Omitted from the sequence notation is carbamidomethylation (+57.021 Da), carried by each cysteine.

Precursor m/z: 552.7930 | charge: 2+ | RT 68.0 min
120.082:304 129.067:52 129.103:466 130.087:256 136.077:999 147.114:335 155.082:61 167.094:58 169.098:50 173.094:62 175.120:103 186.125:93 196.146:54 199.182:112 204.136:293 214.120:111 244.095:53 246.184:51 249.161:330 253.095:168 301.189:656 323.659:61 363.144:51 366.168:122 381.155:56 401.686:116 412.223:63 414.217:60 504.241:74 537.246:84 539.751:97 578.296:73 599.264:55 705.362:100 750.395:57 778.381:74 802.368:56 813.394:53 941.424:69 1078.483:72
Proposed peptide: VNICELTAGK (90%)
Modified residues: only the fixed ones
Calculated mass: 1103.5645 Da
Precursor error: +6.3 ppm
Intensity explained: 29%
Backbone bonds with an ion: 4 of 9
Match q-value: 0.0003
Neutral mass: 1103.571 Da
Assignments:
y1-H2O+	129.10
y1-NH3+	130.09
y1+	147.11
a2+	186.13
y2+	204.14
b2+	214.12
y7+	778.38
b7-NH3+	813.39
b9-NH3+	941.42

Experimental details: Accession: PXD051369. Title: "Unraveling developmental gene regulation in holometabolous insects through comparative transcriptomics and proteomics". The analysed material came from Bombyx mori. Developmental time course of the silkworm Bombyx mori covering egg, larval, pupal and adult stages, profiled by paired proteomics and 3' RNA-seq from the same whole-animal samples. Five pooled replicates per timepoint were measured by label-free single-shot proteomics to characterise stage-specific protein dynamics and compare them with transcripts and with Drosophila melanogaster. Conditions of this sample: material: whole animal; time: egg, freshly laid (white); stage: egg. Peptides were produced with trypsin as the protease. Acquisition details: instrument Orbitrap Exploris 480, fragmentation HCD.